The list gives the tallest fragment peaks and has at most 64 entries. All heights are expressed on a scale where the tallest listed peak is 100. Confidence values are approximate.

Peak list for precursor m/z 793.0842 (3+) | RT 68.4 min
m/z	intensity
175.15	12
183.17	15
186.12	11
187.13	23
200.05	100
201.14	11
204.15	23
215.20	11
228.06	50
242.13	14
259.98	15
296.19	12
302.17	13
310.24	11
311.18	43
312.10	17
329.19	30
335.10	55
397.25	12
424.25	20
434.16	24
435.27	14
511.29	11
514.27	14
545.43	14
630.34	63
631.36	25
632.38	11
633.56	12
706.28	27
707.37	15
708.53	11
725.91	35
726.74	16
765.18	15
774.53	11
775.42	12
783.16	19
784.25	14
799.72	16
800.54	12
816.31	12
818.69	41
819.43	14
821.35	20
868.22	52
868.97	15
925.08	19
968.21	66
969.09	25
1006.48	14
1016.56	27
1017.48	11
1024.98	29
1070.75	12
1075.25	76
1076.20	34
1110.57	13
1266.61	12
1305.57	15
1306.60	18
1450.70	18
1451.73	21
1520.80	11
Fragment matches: 186.12 = y2-18; 187.13 = y2-17; 200.05 = a2; 204.15 = y2; 228.06 = b2; 311.18 = b3-18; 329.19 = b3; 335.10 = y3; 424.25 = b4-18; 434.16 = y4; 511.29 = b5-18; 630.34 = y6; 631.36 = y6 iso1; 725.91 = y14^2+; 774.53 = y15-18^2+; 816.31 = y8; 818.69 = y16^2+; 868.22 = y17^2+; 925.08 = y18^2+; 968.21 = y19^2+; 1006.48 = b10-18; 1016.56 = y10; 1017.48 = y10 iso1; 1024.98 = y20^2+; 1075.25 = y21^2+; 1266.61 = y12; 1450.70 = y14
Possible sequences:
1. NITLSLVAN[+0.9840]PSHLEAADPVVMGK, probability 85%
2. another sequence or form, probability 15%
Molecular formula: C104H173N27O34S; Bonds covered: 14 of 22; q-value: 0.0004; From protein: 2-oxoglutarate dehydrogenase complex component E1 (OGDH, Q02218); Location: 365-387; Protein's organism: Homo sapiens; Order taken from the database: N1-I2, A8-N9, P10-S11, H12-L13, E14-A15, A16-D17, P18-V19, G22-K23

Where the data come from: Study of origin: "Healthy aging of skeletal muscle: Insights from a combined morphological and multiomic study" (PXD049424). This one is from Homo sapiens. Protein cleavage by trypsin. Precursors were fragmented using HCD; instrument: Orbitrap Fusion Lumos. The fragment scans are low resolution (about ±0.5 m/z).